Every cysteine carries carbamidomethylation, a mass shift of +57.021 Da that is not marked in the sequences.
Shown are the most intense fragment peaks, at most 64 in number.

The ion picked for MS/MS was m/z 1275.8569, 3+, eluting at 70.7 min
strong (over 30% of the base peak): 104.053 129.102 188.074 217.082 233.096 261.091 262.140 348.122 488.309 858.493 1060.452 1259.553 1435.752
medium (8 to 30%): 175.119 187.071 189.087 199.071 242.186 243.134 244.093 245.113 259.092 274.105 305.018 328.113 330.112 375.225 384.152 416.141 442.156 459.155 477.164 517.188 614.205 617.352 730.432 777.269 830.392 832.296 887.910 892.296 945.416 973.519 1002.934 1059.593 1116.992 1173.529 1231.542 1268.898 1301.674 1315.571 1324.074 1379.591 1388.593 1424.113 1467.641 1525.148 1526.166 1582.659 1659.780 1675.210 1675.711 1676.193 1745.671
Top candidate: MESEGGADDSAEEGDLLDDDDNEDRGDDQLELIKD (prob. 99%)
Modifications: none
Molecular formula: C150H233N41O74S
Matched intensity: 75%
Backbone bonds with an ion: 25 of 34
Protein: Heterogeneous nuclear ribonucleoproteins C1/C2 (HNRNPC, P07910)
Position in protein: 251-285
Protein's organism: Homo sapiens
Stretches of unproven order: M1-E2, G5-A7, G14-D15, N22-D24, R25-D27, K34-D35
Peaks accounted for: M immonium (104.053); int(EG) (187.071); int(ES-CO) (189.087); int(ES-H2O) (199.071); int(ES) (217.082); a2 (233.096); int(IK) (242.186); int(LE) (243.134); int(NE) (244.093); y2-NH3 (245.113); int(EE) (259.092); b2 (261.091); y2 (262.140); int(SEG) (274.105); b3-H2O (330.112); b3 (348.122); y3 (375.225); int(GDDQ) (416.141); b4-H2O (459.155); b4 (477.164); y4 (488.309); y5 (617.352); y6 (730.432); b8 (777.269); y14++ (830.392); y7 (858.493); y15++ (887.910); b9 (892.296); y16++ (945.416); y8 (973.519); y17++ (1002.934); y18++ (1060.452); y19++ (1116.992); y20++ (1173.529); y22++ (1259.553); y11 (1301.674); y23-NH3++ (1315.571); y23++ (1324.074); y24-H2O++ (1379.591); y24++ (1388.593); y25++ (1424.113); y26++ (1467.641); y27++ (1525.148); y28++ (1582.659); y14 (1659.780); y31++ (1675.210); y31++ M+1 (1675.711)

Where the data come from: Sample species: Homo sapiens. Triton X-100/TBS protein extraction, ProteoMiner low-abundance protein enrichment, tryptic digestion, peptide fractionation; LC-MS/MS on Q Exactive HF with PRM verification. Fragmentation = HCD.